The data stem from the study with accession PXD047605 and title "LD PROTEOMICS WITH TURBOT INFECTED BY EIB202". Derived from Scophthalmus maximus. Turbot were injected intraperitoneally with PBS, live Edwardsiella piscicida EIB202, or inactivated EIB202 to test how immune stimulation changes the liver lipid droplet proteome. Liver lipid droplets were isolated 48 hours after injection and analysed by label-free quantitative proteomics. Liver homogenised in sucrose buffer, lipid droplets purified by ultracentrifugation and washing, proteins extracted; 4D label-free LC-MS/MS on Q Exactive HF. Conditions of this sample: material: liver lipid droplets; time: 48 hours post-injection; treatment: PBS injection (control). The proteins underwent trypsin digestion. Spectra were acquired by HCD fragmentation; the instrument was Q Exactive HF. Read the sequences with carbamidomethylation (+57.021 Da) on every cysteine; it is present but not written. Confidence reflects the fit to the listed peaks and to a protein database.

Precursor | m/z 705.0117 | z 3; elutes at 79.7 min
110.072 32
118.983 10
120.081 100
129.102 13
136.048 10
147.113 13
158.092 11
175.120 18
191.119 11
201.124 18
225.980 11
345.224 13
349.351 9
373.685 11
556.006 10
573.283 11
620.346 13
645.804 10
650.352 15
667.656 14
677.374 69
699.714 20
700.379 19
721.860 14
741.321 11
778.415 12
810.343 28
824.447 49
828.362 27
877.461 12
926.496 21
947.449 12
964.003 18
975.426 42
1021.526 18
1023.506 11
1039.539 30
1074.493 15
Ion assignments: 175.120 is y1 | 345.224 is y3 | 620.346 is y5 | 677.374 is y6 | 824.447 is y7 | 1039.539 is y9 | 741.321 is b6 | 828.362 is b7 | 975.426 is b8 | 1074.493 is b9 | 158.092 is y1-NH3 | 1021.526 is y9-H2O | 810.343 is b7-H2O | 110.072 is H immonium | 120.081 is F immonium
Peptide call: HM[Oxidation]DLLDSFVNTFGFQGLR [0.99]
PTMs: oxidation on M2 | Calculated monoisotopic mass: 2112.0099 Da | Bonds covered: 9 of 17 | Stretches of unproven order: H1-D6, N10-T11, F14-Q15, G16-L17